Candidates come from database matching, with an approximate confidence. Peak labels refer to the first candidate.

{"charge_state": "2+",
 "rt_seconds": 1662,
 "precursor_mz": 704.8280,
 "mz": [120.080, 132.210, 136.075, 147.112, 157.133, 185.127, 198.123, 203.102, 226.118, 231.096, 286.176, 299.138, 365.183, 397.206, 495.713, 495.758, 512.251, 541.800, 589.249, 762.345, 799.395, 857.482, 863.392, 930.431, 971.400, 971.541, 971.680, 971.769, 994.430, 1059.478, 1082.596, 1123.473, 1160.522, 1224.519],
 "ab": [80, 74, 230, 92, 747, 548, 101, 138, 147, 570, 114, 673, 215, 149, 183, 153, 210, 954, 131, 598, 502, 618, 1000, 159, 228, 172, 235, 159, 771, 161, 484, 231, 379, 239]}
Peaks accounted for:
ion	m/z
imm(F)	120.080
imm(Y)	136.075
y1	147.112
a2	157.133
b2	185.127
TE-CO internal	203.102
TE internal	231.096
b3	286.176
y3	365.183
b4-H2O	397.206
y4	512.251
y6	762.345
y7-CH4SO	799.395
y7	863.392
y8-CH4SO	930.431
y8	994.430
y9-CH4SO	1059.478
y9	1123.473
y10-CH4SO	1160.522
y10	1224.519
Possible identities:
#1 ALTEMTSYFM[Oxidation]AK (firm, 99%)
Modified residues: oxidation on M10; Formula: C62H97N13O20S2; Error: +0.0 ppm; Share of listed intensity explained: 62%; Observed mass: 1407.641 Da

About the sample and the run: Origin (species): Spironucleus salmonicida. The sample: extract: native anti-HA co-immunoprecipitation eluate. The protease used was trypsin. Instrument = Orbitrap Fusion Lumos.